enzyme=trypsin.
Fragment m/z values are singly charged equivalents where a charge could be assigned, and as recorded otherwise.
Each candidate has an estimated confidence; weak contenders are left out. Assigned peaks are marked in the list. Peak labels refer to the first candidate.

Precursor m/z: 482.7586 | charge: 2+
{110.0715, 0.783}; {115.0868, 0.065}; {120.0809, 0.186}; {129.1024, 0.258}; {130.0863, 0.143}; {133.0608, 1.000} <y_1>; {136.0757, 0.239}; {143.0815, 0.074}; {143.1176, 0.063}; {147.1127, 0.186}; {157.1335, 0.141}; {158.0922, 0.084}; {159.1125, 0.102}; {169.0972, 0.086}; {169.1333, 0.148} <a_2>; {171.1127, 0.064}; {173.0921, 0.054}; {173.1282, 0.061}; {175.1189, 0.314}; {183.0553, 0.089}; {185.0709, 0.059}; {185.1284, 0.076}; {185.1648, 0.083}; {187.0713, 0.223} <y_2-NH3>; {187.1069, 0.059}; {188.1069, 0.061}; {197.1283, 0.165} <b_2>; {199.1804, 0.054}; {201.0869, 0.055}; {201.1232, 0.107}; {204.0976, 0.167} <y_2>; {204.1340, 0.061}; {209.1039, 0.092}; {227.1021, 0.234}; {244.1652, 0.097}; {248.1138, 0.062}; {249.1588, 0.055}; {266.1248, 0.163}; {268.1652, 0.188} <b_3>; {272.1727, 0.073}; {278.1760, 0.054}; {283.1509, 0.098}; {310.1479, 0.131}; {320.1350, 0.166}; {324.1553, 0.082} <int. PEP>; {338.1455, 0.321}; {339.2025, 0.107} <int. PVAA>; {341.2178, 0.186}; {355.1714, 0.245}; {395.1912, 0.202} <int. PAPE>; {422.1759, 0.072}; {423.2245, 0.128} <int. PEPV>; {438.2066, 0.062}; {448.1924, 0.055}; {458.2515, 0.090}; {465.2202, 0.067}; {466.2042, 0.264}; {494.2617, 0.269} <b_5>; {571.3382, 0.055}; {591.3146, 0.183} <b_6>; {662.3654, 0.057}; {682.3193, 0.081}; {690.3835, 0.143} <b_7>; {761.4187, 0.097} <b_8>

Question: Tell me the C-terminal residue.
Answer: N = asparagine.

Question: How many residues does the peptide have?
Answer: Its length is 10 residues.

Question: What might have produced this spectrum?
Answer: VPAPEPVAAN [0.99]

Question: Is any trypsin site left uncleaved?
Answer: No.